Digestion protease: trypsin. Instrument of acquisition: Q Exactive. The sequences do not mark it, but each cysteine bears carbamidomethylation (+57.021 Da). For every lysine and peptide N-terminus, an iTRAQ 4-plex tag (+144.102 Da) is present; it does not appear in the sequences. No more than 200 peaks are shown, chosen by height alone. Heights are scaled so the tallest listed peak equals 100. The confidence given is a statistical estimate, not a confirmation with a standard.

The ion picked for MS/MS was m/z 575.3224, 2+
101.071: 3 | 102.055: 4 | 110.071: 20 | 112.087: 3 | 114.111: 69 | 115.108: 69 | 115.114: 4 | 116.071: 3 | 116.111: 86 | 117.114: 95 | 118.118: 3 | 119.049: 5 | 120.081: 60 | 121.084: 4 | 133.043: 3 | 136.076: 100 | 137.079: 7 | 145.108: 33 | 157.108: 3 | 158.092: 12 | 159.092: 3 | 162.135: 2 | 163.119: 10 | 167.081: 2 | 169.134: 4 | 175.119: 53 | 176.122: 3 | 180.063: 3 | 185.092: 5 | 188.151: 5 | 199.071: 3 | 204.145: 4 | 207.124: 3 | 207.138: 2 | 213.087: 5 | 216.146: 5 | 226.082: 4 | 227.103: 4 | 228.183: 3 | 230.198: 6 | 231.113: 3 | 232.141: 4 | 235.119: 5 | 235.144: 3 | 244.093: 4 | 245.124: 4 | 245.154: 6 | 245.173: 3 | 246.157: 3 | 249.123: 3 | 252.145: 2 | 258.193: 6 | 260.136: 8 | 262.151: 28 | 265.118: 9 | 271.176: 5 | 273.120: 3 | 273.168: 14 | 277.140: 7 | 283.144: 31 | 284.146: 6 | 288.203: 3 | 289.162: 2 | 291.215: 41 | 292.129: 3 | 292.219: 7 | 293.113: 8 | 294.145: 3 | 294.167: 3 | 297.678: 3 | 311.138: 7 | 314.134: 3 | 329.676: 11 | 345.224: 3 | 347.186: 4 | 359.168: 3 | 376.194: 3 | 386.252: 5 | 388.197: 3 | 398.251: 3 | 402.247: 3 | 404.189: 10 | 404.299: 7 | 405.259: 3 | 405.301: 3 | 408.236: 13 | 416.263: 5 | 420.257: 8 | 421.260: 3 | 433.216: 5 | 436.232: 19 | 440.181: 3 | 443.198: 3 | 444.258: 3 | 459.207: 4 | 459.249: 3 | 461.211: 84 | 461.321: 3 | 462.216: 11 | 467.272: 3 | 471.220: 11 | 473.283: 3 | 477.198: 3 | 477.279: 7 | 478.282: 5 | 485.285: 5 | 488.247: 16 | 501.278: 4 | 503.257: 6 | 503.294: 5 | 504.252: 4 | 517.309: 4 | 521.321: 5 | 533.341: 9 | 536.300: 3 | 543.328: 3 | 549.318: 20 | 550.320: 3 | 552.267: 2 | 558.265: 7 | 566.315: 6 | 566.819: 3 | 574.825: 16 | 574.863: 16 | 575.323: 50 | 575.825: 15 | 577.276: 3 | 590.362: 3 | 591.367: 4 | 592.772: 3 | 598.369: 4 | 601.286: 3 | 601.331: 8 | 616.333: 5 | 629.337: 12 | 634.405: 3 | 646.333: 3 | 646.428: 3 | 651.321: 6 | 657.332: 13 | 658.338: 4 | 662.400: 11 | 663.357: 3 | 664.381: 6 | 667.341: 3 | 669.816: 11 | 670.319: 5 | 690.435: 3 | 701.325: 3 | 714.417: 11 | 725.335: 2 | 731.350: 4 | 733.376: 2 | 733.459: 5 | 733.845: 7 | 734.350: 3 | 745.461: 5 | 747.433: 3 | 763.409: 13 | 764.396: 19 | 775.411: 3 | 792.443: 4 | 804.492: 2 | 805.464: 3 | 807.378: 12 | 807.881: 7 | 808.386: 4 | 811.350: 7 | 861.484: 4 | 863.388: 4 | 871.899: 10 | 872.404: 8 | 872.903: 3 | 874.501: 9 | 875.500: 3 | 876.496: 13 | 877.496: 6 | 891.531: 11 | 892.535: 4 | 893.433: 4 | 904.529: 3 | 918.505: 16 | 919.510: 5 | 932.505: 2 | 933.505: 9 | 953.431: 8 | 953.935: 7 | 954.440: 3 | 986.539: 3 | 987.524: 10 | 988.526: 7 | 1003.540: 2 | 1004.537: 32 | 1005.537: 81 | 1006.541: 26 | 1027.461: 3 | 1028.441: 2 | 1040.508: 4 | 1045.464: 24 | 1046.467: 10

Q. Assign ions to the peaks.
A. 102.06: immonium E; 112.09: immonium R-NH3; 114.11: reporter ion; 115.11: reporter ion; 115.11: reporter ion; 116.11: reporter ion; 117.11: reporter ion; 118.12: reporter ion M+1; 120.08: immonium F; 121.08: immonium F M+1; 145.11: tag ion; 157.11: y(1)-H2O; 158.09: y(1)-NH3; 175.12: y(1); 176.12: y(1) M+1; 204.15: a(1); 232.14: b(1); 245.12: y(2)-NH3; 262.15: y(2); 289.16: b(2); 314.13: int(PES); 408.24: a(3); 436.23: b(3); 471.22: y(4)-NH3; 488.25: y(4); 521.32: a(4); 549.32: b(4); 550.32: b(4) M+1; 566.32: prec-H2O++; 566.82: prec-H2O++ M+1; 575.32: prec++; 575.83: prec++ M+1; 601.33: y(5); 634.41: a(5); 662.40: b(5); 714.42: y(6); 861.48: y(7); 918.51: y(8); 919.51: y(8) M+1

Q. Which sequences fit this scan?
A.
* SGFLLPESR (confidence 0.99)

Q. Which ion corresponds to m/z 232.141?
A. For m/z 232.141, the assignment is b(1): the first residue (S), charge 1+.

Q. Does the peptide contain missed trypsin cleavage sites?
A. No.